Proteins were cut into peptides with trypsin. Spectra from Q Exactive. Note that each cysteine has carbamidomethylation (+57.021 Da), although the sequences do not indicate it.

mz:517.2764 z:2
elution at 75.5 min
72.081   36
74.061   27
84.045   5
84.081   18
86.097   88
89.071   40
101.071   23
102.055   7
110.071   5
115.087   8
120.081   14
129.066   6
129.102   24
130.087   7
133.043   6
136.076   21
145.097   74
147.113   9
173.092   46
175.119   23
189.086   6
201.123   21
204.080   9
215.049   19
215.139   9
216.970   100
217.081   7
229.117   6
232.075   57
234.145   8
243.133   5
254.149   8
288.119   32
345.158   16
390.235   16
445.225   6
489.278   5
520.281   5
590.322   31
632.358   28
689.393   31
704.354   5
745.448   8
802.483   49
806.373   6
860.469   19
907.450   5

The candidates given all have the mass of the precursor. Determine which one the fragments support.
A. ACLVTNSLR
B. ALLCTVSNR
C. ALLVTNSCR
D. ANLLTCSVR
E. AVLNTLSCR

A.

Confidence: high, 99%
Assignments: 175.119 = y1+, 489.278 = y4+, 590.322 = y5+, 689.393 = y6+, 802.483 = y7+, 232.075 = b2+, 345.158 = b3+, 204.080 = a2+, 72.081 = immonium V, 74.061 = immonium T, 86.097 = immonium L/I, 133.043 = immonium C(cam)
Likely interfering peptide: TADIIEGVSK (2+), giving 147.113 = y1+, 173.092 = b2+, 234.145 = y2+, 288.119 = b3+, 390.235 = y4+, 632.358 = y6+, 745.448 = y7+, 860.469 = y8+